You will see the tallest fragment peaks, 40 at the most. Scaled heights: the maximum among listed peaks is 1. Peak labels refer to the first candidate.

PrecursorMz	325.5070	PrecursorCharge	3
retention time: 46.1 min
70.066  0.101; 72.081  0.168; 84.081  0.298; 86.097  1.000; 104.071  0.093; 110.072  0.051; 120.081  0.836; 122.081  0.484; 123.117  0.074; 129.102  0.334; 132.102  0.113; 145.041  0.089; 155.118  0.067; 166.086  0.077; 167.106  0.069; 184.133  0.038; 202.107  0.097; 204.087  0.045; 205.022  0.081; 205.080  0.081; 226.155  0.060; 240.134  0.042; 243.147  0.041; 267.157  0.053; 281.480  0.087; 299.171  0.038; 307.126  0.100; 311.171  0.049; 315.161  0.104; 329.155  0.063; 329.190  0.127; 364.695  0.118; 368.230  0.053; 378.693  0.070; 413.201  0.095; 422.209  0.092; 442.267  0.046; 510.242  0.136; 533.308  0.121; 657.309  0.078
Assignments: {"86.10": "Imm-L/I", "120.08": "Imm-F", "72.08": "Imm-V", "510.24": "b4", "132.10": "y1", "413.20": "b7-18^2", "422.21": "b7^2", "657.31": "b5", "378.69": "b6^2", "329.16": "b5^2", "110.07": "Imm-H"}
Putative peptide: SERHFVSL (confident)
PTMs: none | Calculated mass: 973.4981 Da | Mass error: +1.1 ppm | Backbone bonds with an ion: 4 of 7 | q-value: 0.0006 | From protein: Lymphocyte antigen 75 (LY75, O60449) | Location: 1081-1088

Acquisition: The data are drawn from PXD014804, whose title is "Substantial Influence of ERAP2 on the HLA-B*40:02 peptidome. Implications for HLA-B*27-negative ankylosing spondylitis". Biological source: Homo sapiens. Experimental condition: strain: HMy2.C1R transfected with HLA-B*40:02; material: B lymphoblastoid cells; extract: HLA class I-bound peptides (W6/32 immunoaffinity, acid elution). Digestion protocol: none (no protease). Data were collected with HCD fragmentation on Q Exactive.